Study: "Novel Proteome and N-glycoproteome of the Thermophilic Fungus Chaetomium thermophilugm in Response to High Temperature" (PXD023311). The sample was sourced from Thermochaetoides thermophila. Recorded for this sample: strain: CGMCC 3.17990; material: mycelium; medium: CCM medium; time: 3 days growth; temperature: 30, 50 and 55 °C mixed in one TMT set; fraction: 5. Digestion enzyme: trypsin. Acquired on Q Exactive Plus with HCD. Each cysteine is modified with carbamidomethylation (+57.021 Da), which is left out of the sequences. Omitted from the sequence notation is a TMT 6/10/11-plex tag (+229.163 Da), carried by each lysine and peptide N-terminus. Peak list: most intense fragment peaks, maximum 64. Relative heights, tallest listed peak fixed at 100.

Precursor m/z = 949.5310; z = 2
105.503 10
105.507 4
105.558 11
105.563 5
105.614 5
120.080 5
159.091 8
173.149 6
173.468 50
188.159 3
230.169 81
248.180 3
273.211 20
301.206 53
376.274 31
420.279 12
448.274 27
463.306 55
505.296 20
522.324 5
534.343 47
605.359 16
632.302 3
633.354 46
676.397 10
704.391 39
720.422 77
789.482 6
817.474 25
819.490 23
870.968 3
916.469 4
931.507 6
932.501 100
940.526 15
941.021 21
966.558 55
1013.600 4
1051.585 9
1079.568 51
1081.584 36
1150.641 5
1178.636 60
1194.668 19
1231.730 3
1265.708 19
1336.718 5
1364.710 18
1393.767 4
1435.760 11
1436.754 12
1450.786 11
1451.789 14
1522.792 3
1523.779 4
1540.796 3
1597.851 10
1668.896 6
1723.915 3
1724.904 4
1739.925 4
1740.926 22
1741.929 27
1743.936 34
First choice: AFGQALDFVWASK
Assignment confidence: almost certain, 99%
Protein's organism: Chaetomium thermophilum
Measured neutral mass: 1897.047 Da
Peak labels:
F immonium: 120.080
W immonium: 159.091
whole tag: 230.169
a1: 273.211
b1: 301.206
y1: 376.274
a2: 420.279
b2: 448.274
y2: 463.306
b3: 505.296
y3: 534.343
a4: 605.359
b4: 633.354
a5: 676.397
b5: 704.391
y4: 720.422
a6: 789.482
b6: 817.474
y5: 819.490
b7: 932.501
prec-18^2: 940.526
prec-17^2: 941.021
y6: 966.558
b8: 1079.568
y7: 1081.584
a9: 1150.641
b9: 1178.636
y8: 1194.668
y9: 1265.708
a10: 1336.718
b10: 1364.710
y10: 1393.767
b11: 1435.760
b11 isotope: 1436.754
y11: 1450.786
y11 isotope: 1451.789
b12: 1522.792
y12: 1597.851